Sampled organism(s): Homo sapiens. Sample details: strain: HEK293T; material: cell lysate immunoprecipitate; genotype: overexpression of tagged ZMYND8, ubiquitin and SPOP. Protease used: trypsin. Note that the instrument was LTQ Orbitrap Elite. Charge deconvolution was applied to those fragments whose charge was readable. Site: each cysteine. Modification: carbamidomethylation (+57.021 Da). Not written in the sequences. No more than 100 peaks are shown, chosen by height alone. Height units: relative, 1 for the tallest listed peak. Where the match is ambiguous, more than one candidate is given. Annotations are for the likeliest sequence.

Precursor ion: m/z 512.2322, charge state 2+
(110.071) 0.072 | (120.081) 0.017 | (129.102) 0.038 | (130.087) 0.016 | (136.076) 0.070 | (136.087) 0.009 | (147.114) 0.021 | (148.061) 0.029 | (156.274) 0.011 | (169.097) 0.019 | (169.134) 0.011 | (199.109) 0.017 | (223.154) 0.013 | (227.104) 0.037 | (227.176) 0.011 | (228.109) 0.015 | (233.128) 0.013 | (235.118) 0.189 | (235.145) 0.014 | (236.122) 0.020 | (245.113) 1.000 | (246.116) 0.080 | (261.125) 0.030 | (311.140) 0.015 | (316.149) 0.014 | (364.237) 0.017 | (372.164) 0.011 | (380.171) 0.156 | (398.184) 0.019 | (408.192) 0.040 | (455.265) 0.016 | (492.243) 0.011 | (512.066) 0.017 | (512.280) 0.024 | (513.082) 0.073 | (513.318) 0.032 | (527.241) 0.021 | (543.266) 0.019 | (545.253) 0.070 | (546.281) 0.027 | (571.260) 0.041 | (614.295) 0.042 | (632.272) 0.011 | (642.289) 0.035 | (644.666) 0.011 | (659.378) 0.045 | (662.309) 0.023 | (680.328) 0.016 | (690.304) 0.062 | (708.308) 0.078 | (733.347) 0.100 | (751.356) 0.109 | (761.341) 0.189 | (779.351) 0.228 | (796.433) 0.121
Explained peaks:
- 148.061: y1
- 245.113: y2
- 316.149: y3
- 235.118: b2
- 398.184: b3
- 545.253: b4
- 708.308: b5
- 779.351: b6
- 227.104: y2-H2O
- 380.171: b3-H2O
- 527.241: b4-H2O
- 690.304: b5-H2O
- 761.341: b6-H2O
- 751.356: a6
- 169.097: internal-AP
- 233.128: internal-PY-CO
- 261.125: internal-PY
- 311.140: internal-YF
- 408.192: internal-PYF
- 642.289: internal-PYFYA
- 110.071: Imm-H
- 120.081: Imm-F
- 136.076: Imm-Y
- 228.109: y2-H2O+i
- 236.122: b2+i
- 246.116: y2+i
Leading candidate: HPYFYAPE
Reliability: 99%
Calculated mass: 1022.4498 Da
Error: +0.1 ppm
Share of listed intensity explained: 76%
Cleavages seen: 6 of 7
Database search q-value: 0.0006
Precursor neutral mass: 1022.450 Da
Specificity: one end was not made by the enzyme
Stretches of unproven order: H1-P2